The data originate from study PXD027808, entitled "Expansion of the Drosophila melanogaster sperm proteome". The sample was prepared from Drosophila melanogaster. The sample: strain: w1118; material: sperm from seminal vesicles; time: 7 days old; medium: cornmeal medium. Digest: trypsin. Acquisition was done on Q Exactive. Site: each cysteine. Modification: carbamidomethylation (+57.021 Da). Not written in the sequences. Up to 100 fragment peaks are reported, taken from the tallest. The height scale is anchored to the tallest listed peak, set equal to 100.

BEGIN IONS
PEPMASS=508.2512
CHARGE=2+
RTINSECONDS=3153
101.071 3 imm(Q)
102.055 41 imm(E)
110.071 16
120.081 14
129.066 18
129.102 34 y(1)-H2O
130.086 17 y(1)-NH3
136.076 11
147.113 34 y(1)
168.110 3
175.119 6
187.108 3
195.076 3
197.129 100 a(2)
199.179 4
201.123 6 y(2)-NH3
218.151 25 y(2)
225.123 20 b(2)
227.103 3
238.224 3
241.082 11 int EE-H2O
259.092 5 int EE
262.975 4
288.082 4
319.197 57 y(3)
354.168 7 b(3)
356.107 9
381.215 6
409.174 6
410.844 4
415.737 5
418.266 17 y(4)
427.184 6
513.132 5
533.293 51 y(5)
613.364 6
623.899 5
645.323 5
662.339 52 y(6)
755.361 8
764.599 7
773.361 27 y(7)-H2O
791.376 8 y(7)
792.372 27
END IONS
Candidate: (pyro)-QIEEDVTAK
Confidence: high, 99%
PTMs: cyclisation to pyroglutamate on the N-terminus; Theoretical neutral mass: 1014.4870 Da; Error: +0.9 ppm; Share of listed intensity explained: 73%; Backbone bonds with an ion: 7 of 8; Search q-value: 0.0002; Protein: Male fertility factor kl5 (kl-5, Q5LJN5); Protein positions: 3206-3214; Species: Drosophila melanogaster; Observed mass: 1014.488 Da; Residues the ladder does not order: Q1-I2